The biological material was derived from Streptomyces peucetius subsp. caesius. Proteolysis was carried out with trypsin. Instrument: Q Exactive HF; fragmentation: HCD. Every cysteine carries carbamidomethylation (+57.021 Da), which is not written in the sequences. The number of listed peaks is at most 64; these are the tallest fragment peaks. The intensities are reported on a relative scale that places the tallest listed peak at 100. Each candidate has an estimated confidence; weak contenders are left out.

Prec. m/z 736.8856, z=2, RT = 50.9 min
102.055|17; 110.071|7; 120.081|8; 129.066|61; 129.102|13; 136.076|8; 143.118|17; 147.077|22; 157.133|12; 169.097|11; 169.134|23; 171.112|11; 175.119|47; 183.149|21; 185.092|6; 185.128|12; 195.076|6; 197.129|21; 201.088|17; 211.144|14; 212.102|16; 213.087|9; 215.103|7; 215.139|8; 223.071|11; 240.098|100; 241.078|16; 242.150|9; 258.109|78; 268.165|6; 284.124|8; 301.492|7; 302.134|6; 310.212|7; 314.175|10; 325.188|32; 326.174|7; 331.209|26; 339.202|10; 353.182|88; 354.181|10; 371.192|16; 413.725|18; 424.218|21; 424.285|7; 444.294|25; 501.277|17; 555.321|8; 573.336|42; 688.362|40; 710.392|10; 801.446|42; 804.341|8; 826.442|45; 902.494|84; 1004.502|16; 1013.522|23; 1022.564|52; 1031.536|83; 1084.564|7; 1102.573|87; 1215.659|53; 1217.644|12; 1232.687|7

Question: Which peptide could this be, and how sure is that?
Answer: EQLAETLDEIGVR
Assignment confidence: secure, 99%

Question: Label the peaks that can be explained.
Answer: b2-H2O = 240.098, b3-H2O = 353.182, y10 = 1102.573, y8 = 902.494, y9 = 1031.536, b2 = 258.109, y11 = 1215.659, y1 = 175.119, y5 = 573.336, y7 = 801.446, y6 = 688.362, y3 = 331.209, y4 = 444.294, y9-H2O = 1013.522, int. TL-H2O = 197.129, b4-H2O = 424.218, int. IG-CO = 143.118, a1 = 102.055, int. AE = 201.088, b3 = 371.192, int. LA-CO = 157.133, int. LA = 185.128, int. IG = 171.112, int. QL = 242.150, int. AET-H2O = 284.124, y5-H2O = 555.321, int. TL = 215.139, y10-H2O = 1084.564, int. AET = 302.134

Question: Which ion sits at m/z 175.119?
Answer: The m/z 175.119 peak is y1, meaning the last residue (R), charge 1+.

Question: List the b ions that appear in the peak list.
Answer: b2 and b3.

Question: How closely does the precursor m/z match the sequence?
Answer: With a calculated m/z of 736.8832, the error comes to +3.3 ppm.